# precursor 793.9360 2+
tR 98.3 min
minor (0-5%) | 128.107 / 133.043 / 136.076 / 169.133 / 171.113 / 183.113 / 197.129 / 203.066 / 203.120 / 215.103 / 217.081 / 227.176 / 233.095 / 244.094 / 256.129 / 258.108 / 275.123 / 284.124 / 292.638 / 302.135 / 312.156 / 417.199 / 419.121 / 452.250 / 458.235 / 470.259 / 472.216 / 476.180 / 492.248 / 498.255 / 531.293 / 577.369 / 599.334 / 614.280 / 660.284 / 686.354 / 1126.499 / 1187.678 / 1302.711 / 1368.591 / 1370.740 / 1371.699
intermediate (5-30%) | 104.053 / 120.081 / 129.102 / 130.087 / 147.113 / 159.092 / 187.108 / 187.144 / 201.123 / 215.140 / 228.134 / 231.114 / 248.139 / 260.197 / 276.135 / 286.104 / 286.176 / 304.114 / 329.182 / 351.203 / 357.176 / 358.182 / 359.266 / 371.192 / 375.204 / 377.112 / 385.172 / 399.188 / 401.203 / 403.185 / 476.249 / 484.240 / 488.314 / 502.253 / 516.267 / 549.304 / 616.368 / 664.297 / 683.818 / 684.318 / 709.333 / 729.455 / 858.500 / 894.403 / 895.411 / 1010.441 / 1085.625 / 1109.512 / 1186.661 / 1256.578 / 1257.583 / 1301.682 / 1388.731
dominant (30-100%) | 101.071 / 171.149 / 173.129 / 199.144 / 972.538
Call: VVSDTINEIQEVLK (99%)
Molecular formula: C69H119N17O25
Precursor error: +0.7 ppm
Matched intensity: 53%
Cleavages seen: 12 of 13
Neutral mass: 1585.857 Da
Termini: one end was not made by the enzyme
Residues whose order the peaks leave open: none
Explained peaks: y_1 = 147.113, y_2 = 260.197, y_3 = 359.266, y_4 = 488.314, y_5 = 616.368, y_6 = 729.455, y_7 = 858.500, y_8 = 972.538, y_9 = 1085.625, y_10 = 1186.661, y_11 = 1301.682, y_12 = 1388.731, b_2 = 199.144, b_3 = 286.176, b_4 = 401.203, b_5 = 502.253, y_1-H2O = 129.102, y_1-NH3 = 130.087, y_5-NH3 = 599.334, y_12-H2O = 1370.740, y_12-NH3 = 1371.699, y_12-NH3²⁺ = 686.354, b_5-H2O = 484.240, a_2 = 171.149, VSD-H2O internal = 284.124, SDT-H2O internal = 286.104, VSD internal = 302.135, SDT internal = 304.114, TIN internal = 329.182, INE internal = 357.176, EIQ internal = 371.192, VSDT internal = 403.185, SDTI internal = 417.199, INEI internal = 470.259, immonium Q = 101.071

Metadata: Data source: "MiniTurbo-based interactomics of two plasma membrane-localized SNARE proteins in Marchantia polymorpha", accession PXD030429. The biological material was derived from Marchantia polymorpha. For digestion, trypsin was used. The instrument was Q Exactive, and the fragmentation method was HCD.